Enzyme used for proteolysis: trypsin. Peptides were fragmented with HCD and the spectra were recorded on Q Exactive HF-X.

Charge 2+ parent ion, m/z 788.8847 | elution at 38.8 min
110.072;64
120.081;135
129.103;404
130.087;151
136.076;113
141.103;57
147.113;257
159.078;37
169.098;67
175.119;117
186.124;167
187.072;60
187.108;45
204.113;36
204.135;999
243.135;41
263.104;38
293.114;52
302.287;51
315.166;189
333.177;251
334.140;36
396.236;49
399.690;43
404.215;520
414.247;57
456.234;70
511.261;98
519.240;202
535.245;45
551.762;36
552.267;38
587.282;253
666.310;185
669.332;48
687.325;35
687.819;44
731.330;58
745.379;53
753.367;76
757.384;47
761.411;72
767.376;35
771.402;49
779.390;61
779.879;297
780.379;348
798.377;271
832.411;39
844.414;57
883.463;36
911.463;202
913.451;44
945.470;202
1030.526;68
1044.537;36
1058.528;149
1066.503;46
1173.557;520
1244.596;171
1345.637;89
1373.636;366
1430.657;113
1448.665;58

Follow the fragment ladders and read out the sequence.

For precursor m/z 788.8847 and charge 2+: neutral mass 1575.755 Da.

y ions in order from the C-terminus, measured from water plus a proton (19.018):
y1 147.113: +128.095 = K
y2 204.135: +57.022 = G
y3 333.177: +129.042 = E
y4 404.215: +71.038 = A
y5 519.240: +115.025 = D
y6 666.310: +147.070 = F
y7 779.390: +113.080 = L/I
y ion 1066.503: +287.113 = a gap that fits T + W (order open)
Spacing between the final y ion and MH+: 510.26 = a gap, not read here

The b series is read from the N-terminus and starts from a proton (1.007):
b2 169.098: +168.091 = a gap that fits A + P (order open)
b4 396.236: +227.138 = a gap that fits A + R, or L/I + N, or Q + V (order open)
b5 511.261: +115.025 = D
b7 669.332: +158.071 = a gap that fits A + S, or G + T (order open)
b8 798.377: +129.045 = E
b9 911.463: +113.086 = L/I
b10 1058.528: +147.065 = F
b11 1173.557: +115.029 = D
b12 1244.596: +71.039 = A
b13 1373.636: +129.040 = E
b14 1430.657: +57.021 = G
Remainder from the last b ion to MH+ minus water: 128.09 = K

Result: <168.091><227.138>D<158.071>ELFDAEGK, incomplete where a mass is shown. L stands for leucine or isoleucine, which have the same mass.

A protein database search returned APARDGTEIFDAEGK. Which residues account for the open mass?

The gap of 168.091 is AP, calculated 168.090.
The gap of 227.138 is AR, calculated 227.138.
The gap of 158.071 is GT, calculated 158.069.
Total: 1575.753 Da calculated, 1575.755 Da from the precursor.

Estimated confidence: 0.99
Annotation: 147.113 -> y1 | 204.135 -> y2 | 333.177 -> y3 | 404.215 -> y4 | 519.240 -> y5 | 666.310 -> y6 | 779.390 -> y7 | 1066.503 -> y10 | 753.367 -> y14++ | 169.098 -> b2 | 396.236 -> b4 | 511.261 -> b5 | 669.332 -> b7 | 798.377 -> b8 | 399.690 -> b8++ | 911.463 -> b9 | 456.234 -> b9++ | 1058.528 -> b10 | 1173.557 -> b11 | 587.282 -> b11++ | 1244.596 -> b12 | 1373.636 -> b13 | 687.325 -> b13++ | 1430.657 -> b14 | 129.103 -> y1-H2O | 130.087 -> y1-NH3 | 186.124 -> y2-H2O | 187.108 -> y2-NH3 | 315.166 -> y3-H2O | 141.103 -> a2 | 883.463 -> a9 | 1345.637 -> a13 | 779.879 -> p-H2O++ | 780.379 -> p-NH3++ | 159.078 -> internal GT | 187.072 -> internal DA | 243.135 -> internal EI | 263.104 -> internal FD | 334.140 -> internal FDA | 120.081 -> Imm-F